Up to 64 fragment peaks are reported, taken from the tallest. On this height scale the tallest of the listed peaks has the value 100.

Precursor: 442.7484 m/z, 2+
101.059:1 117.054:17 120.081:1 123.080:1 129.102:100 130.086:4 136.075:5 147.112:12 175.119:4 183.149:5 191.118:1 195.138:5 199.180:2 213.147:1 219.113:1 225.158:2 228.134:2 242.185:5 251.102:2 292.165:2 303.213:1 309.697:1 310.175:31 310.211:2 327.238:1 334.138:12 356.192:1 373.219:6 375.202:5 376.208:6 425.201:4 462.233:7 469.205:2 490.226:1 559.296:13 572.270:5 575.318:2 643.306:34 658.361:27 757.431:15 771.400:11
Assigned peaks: y1+ +K (147.112) | y2+ +Y (310.175) | y3+ +D (425.201) | y4+ +F (572.270) | y5+ +A (643.306) | y6+ +K (771.400) | b2+ +LK (242.185) | b5+ +AFD (575.318) | y1-H2O+ (129.102) | y1-NH3+ (130.086) | y2-H2O+ (292.165) | b2-NH3+ (225.158) | int. AFD (334.138) | int. KAFD (462.233) | F immonium (120.081) | Y immonium (136.075)
Peptide call: LKAFDYK (confidence 99%)
Elemental formula: C43H65N9O11 | Calculated mass: 883.4804 Da | Precursor error: +2.1 ppm | Bonds covered: 6 of 6 | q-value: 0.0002 | Protein's organism: Vibrio cholerae | Neutral mass: 883.482 Da

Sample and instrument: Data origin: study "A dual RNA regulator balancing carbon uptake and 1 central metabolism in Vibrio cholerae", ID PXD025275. Organism(s): Vibrio cholerae O1 biovar El Tor str. N16961. Conditions of this sample: material: cell lysate immunoprecipitate; genotype: wild type with SPA-tagged vcdP over-expression plasmid; treatment: anti-FLAG pull-down; medium: LB; time: mid-log phase. Digest: trypsin. Fragmentation was carried out by HCD, with Q Exactive Plus as the instrument.